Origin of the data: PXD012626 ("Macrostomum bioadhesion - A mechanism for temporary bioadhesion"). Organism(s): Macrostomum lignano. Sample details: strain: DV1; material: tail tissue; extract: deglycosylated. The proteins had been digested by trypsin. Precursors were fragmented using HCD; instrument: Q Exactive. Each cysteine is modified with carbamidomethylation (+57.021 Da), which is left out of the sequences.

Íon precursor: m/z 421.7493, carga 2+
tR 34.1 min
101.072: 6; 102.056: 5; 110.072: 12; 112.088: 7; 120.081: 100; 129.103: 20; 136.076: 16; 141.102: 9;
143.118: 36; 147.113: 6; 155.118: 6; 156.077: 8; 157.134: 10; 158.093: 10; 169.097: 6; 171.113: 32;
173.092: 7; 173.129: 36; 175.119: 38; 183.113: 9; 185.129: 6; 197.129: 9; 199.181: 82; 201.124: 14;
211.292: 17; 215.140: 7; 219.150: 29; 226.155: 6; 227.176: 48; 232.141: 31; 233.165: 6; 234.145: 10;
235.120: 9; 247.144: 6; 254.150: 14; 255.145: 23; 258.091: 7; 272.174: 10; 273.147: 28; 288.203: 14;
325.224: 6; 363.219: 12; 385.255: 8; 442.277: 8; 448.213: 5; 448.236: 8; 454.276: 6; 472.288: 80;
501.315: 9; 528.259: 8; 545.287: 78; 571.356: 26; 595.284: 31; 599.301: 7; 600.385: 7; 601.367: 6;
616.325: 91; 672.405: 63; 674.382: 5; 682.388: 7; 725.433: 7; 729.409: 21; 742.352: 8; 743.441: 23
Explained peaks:
m/z 175.119: y1
m/z 288.203: y2
m/z 448.236: y3
m/z 545.287: y4
m/z 273.147: y4^2+
m/z 616.325: y5
m/z 729.409: y6
m/z 227.176: b2
m/z 158.093: y1-NH3
m/z 528.259: y4-NH3
m/z 599.301: y5-NH3
m/z 199.181: a2
m/z 112.088: imm. R-NH3
Interpretation: LLAPCLR
ID confidence: almost certain
Modified residues: only the fixed ones; Monoisotopic mass: 841.4844 Da; Error: -0.4 ppm; Intensity explained: 34%; Bond coverage: 6 of 6; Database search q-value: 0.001; Measured neutral mass: 841.484 Da; Residues the ladder does not order: none